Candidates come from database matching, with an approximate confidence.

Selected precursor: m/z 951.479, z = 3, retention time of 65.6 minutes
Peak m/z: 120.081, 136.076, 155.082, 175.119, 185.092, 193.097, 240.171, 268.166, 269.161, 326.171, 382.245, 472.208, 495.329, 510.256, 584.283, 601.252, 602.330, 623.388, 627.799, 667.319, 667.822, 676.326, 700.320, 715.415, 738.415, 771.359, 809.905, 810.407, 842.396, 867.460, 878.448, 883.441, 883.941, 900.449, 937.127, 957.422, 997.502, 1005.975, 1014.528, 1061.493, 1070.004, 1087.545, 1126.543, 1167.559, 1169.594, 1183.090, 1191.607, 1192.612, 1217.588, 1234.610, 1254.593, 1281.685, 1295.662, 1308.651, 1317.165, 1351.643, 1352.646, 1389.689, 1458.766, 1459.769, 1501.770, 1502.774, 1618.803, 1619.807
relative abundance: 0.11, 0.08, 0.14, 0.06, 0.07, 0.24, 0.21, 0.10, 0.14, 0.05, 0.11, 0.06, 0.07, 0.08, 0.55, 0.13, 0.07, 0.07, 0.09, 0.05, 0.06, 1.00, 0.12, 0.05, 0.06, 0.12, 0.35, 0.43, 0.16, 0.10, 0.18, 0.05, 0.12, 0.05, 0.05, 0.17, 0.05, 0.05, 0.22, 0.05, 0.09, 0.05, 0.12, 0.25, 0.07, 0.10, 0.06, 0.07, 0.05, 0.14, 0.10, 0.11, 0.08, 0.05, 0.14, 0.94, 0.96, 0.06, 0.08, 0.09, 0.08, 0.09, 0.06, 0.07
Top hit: [Carbamyl]-GYPKLLQDEFPGIPSPLDAAVEC[Carbamidomethyl]HR (confidence 99%)
Modifications: carbamylation on the N-terminus and carbamidomethylation on C23 | Formula: C127H194N34O39S | Calculated mass: 2851.3963 Da | Taxon: Homo sapiens | Precursor neutral mass: 2851.415 Da | Order taken from the database: G1-L5, Q7-E9, P11-I13, P16-L17, C23-H24
What each peak is: 175.119 is y1+, 472.208 is y3+, 601.252 is y4+, 700.320 is y5+, 771.359 is y6+, 842.396 is y7+, 957.422 is y8+, 1167.559 is y10+, 584.283 is y10++, 1254.593 is y11+, 627.799 is y11++, 1351.643 is y12+, 676.326 is y12++, 1618.803 is y15+, 809.905 is y15++, 883.441 is y16++, 602.330 is b5+, 715.415 is b6+, 1087.545 is b9+, 1234.610 is b10+, 1501.770 is b13+, 667.319 is y12-H2O++, 1217.588 is b10-NH3+, 997.502 is b18-NH3++, 155.082 is int PG, 185.092 is int PS, 268.166 is int PGI, 326.171 is int PLD, 510.256 is int PSPLD, 120.081 is F immonium, 136.076 is Y immonium, 667.822 is y12-H2O++ 13C, 810.407 is y15++ 13C, 1352.646 is y12+ 13C, 1502.774 is b13+ 13C, 1619.807 is y15+ 13C

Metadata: The material is from Homo sapiens. The sample: clinical group: histologically normal; time: adult; material: adrenal gland; extract: SDS-PAGE gel protein fractionation; method: gel fractionation, LTQ Orbitrap Velos; fraction: 04. Protein digestion was performed with trypsin. Tandem mass spectra were obtained by HCD.